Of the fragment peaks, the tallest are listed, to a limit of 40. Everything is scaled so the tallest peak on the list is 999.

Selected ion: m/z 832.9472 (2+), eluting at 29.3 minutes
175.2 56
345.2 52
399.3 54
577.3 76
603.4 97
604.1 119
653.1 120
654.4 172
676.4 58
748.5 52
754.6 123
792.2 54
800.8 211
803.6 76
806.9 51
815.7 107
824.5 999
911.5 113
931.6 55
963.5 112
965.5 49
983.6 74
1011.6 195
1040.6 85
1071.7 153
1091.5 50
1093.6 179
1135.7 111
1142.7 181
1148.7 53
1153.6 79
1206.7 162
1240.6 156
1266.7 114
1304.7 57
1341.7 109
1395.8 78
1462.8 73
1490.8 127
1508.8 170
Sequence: RLEIIEQEHGVWR
Chance of being right: 70%
Other candidates: RLEILEQEHGVWR (30%)
The I/L forms fit the peaks equally well.
Neutral mass: 1663.880 Da
Fragment ions, taking the likeliest candidate: {"y1": 175.2, "b3": 399.3, "y9(2+)": 577.3, "b10(2+)": 603.4, "b11(2+)": 653.1, "y5": 654.4, "b6": 754.6, "y7": 911.5, "a8": 983.6, "b8": 1011.6, "y8": 1040.6, "y9-H2O": 1135.7, "b9": 1148.7, "y9": 1153.6, "y10": 1266.7, "b11": 1304.7, "y11": 1395.8, "a12": 1462.8, "b12": 1490.8, "y12": 1508.8}

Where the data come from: Experimental condition: run type: fraction series; organism: Candidatus Nanohaloarchaeum antarcticus with Halorubrum lacusprofundi (enrichment co-culture); material: cells (whole cell protein extract); extract: SDS-PAGE gel slice, in-gel trypsin digest; fraction: gel slice below 52 kDa. Proteins were proteolysed with trypsin. Run on Orbitrap Fusion Lumos. Fragments were measured at unit resolution, so match them within 0.5 m/z.